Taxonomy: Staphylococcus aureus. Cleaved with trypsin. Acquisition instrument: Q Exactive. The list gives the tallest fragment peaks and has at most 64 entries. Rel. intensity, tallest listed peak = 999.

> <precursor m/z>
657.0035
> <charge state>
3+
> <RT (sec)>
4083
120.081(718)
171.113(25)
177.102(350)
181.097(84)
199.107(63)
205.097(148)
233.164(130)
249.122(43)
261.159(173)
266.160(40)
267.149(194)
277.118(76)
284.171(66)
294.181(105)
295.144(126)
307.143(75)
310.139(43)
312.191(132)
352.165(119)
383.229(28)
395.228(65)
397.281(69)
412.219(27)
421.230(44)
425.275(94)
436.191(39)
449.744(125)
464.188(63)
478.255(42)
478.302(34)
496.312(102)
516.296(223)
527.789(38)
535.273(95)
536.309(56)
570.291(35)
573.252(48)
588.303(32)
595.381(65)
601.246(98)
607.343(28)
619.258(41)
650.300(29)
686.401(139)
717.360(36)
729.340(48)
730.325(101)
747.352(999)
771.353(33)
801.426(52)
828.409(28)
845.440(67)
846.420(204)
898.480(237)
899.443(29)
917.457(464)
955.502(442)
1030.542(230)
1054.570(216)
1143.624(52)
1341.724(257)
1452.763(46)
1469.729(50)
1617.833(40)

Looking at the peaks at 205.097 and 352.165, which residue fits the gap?
Peak-to-peak difference 147.068; matches phenylalanine (F), residue mass 147.068.

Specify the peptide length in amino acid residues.
Peptide length = 17 residues.

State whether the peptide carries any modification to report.
No.

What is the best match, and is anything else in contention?
GFFFEPTLIAVPDNHHK
Confidence in the match: confident

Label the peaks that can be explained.
284.171  y2
421.230  y3
535.273  y4
650.300  y5
747.352  y6
846.420  y7
917.457  y8
1030.542  y9
1143.624  y10
1341.724  y12
1617.833  y14
205.097  b2
352.165  b3
266.160  y2-H2O
729.340  y6-H2O
730.325  y6-NH3
828.409  y7-H2O
899.443  y8-H2O
1452.763  y13-H2O
177.102  a2
171.113  internal AV
181.097  internal PT-H2O
199.107  internal PT
249.122  internal FE-CO
267.149  internal FF-CO
277.118  internal FE
294.181  internal PTL-H2O
295.144  internal FF
312.191  internal PTL
397.281  internal LIAV
425.275  internal PTLI
464.188  internal PDNH
496.312  internal PTLIA
595.381  internal PTLIAV
601.246  internal PDNHH
120.081  Imm-F

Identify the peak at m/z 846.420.
The ion y7 gives the peak at m/z 846.420; it corresponds to the last 7 residues (VPDNHHK), charge 1+.

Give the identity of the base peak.
You are looking at y6 at m/z 747.352, which corresponds to the last 6 residues (PDNHHK), charge 1+.

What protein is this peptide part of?
Putative aldehyde dehydrogenase AldA (aldA, Q99X54), residues 370 to 386.